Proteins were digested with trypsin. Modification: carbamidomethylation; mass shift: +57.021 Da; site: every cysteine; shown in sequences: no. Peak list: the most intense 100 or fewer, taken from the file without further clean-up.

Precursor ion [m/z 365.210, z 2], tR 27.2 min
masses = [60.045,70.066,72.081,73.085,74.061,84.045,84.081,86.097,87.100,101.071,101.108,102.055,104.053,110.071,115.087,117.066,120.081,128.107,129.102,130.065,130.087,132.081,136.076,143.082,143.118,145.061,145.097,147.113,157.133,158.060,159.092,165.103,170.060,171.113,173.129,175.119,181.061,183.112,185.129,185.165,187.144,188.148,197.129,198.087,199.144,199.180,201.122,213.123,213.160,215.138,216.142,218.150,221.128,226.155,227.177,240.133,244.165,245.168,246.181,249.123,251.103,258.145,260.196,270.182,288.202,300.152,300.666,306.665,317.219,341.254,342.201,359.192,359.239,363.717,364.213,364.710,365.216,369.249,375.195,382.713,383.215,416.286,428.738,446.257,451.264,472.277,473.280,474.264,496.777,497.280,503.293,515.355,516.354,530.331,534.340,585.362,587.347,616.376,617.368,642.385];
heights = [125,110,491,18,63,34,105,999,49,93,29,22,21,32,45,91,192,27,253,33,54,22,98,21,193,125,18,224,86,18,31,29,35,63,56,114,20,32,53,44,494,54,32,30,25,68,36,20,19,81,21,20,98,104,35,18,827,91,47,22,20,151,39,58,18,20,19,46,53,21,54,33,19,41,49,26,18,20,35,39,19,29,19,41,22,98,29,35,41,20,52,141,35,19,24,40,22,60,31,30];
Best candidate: SLGIDPK - 0.99
Intensity explained: 44%
Bond coverage: 6 of 6
Neutral mass: 728.405 Da
Stretches of unproven order: none
Matched peaks: 60.05: a(1); 70.07: imm. P; 84.08: imm. K-17; 86.10: imm. L/I; 87.10: imm. L/I isotope; 101.11: imm. K; 129.10: y(1)-18; 130.09: y(1)-17; 147.11: y(1); 173.13: a(2); 183.11: b(2)-18; 201.12: b(2); 226.16: y(2)-18; 240.13: b(3)-18; 244.17: y(2); 245.17: y(2) isotope; 258.15: b(3); 359.19: y(3); 472.28: y(4); 473.28: y(4) isotope; 642.39: y(6)